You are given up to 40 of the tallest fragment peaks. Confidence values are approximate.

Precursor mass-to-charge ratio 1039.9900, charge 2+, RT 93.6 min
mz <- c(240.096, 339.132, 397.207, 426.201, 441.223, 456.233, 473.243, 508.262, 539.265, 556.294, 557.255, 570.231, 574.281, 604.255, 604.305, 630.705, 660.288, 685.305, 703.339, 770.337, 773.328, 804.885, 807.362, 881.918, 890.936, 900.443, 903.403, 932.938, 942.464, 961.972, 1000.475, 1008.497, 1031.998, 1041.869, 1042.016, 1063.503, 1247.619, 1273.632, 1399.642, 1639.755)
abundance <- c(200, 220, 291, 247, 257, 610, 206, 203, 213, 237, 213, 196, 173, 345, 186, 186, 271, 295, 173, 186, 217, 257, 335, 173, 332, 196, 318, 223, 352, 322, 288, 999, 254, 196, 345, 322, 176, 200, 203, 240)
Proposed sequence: NTTGVTEEALKEFSMM[+15.9949]FK
Chance of being right: 75%
Other possibilities: NTTGVTEEALKEFSM[+15.9949]MFK (prob. 20%)
Protein: Spectrin alpha chain, non-erythrocytic 1 (SPTAN1, Q13813)
Residues: 2316-2333
Species: Homo sapiens
Observed mass: 2077.965 Da
Peak assignments, taking the likeliest candidate: y3 441.223, b5 473.243, y4-CH4SO 508.262, b6-NH3 557.255, b6 574.281, b7-H2O 685.305, b7 703.339, y15++ 881.918, b9 903.403, y8 1063.503, y10 1247.619, b12 1273.632

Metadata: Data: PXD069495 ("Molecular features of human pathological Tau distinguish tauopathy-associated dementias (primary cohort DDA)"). Species: Homo sapiens. Sample conditions: material: cerebral cortex; clinical group: Alzheimer disease; extract: sarkosyl-insoluble fraction. Proteolysis: trypsin. Instrument for these spectra: timsTOF Pro.